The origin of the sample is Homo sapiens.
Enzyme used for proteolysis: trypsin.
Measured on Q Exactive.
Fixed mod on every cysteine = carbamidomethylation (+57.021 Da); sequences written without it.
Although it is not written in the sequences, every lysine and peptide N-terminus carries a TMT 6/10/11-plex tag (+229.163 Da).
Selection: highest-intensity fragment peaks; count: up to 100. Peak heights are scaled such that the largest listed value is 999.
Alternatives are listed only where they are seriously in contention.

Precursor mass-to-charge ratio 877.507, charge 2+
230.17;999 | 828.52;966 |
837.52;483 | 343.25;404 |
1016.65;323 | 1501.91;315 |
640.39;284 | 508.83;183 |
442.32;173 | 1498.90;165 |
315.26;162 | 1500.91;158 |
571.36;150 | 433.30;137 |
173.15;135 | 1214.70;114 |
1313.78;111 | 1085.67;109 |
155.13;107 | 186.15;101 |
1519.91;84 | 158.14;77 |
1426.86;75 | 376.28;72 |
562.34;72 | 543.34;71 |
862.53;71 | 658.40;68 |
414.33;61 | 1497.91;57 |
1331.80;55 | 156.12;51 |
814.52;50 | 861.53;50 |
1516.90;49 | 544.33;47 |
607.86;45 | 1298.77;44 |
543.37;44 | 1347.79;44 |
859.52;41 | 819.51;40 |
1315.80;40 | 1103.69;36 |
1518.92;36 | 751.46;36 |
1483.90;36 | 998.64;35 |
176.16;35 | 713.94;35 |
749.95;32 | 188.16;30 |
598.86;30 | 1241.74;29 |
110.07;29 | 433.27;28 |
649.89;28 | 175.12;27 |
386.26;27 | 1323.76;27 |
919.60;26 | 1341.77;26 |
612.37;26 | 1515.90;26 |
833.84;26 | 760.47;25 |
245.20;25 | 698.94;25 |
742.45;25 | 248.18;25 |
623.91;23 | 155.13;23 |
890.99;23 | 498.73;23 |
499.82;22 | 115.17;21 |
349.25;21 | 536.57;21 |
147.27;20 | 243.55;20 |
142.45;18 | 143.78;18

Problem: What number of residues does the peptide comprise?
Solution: Its length is 9 residues.

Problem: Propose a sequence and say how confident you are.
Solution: {"LVES[Phospho]PKEGK": "99%"}

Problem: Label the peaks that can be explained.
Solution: tag ion (230.17), a(1) (315.26), b(1) (343.25), y(1) (376.28), a(2) (414.33), y(2) (433.30), b(2) (442.32), y(5)-H2O(2+) (499.82), y(5)(2+) (508.83), y(6)-H3PO4(2+) (543.34), a(3) (543.37), y(3)-H2O (544.33), y(3) (562.34), b(3) (571.36), y(7)-H3PO4(2+) (607.86), b(7)-H3PO4(2+) (612.37), b(4)-H3PO4 (640.39), prec-H3PO4(2+) (828.52), y(4) (919.60), y(5)-H2O (998.64), y(5) (1016.65), y(6)-H3PO4 (1085.67), y(7)-H3PO4 (1214.70), y(8)-H3PO4 (1313.78)